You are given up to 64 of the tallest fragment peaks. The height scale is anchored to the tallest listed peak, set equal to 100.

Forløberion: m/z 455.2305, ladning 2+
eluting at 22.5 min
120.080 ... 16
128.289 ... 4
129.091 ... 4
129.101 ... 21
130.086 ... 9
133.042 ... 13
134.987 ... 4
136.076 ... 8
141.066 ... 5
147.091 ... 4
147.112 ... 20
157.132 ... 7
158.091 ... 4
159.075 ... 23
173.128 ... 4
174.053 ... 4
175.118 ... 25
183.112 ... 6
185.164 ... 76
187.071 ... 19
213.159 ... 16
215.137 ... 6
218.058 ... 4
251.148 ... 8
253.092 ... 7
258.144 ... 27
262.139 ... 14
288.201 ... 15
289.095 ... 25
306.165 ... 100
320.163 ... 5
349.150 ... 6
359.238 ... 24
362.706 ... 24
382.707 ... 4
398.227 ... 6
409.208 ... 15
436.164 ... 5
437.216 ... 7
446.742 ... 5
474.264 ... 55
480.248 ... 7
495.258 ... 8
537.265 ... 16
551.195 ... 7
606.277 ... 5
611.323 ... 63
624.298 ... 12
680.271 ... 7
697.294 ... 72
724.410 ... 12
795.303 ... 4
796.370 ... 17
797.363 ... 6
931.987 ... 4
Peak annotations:
  120.080 immonium F
  129.101 y1-H2O
  130.086 y1-NH3
  133.042 immonium C(cam)
  147.112 y1
  185.164 a2
  213.159 b2
  262.139 y2
  289.095 int(C(+57.02)GA)
  349.150 y6++
  409.208 y3
  436.164 int(C(+57.02)GAF)
  480.248 y4
  537.265 y5
  680.271 y6-NH3
  697.294 y6
  796.370 y7
Sequence: LVC(+57.02)GAFDK 99%
Error: +4.2 ppm | Matched intensity: 40% | Backbone bonds with an ion: 7 of 7 | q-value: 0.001 | Species: Caenorhabditis elegans | Neutral mass: 908.446 Da | Order not shown by the fragments: none

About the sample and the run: Derived from Caenorhabditis elegans. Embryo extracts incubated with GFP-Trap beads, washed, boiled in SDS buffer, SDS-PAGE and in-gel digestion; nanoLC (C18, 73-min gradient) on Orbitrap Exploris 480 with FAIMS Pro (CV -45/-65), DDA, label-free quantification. Sample details: material: embryos; treatment: heat stress (26 °C); extract: GFP-Trap immunoprecipitation. enzyme=trypsin. For these measurements the instrument was Orbitrap Exploris 480 and fragmentation was done by HCD.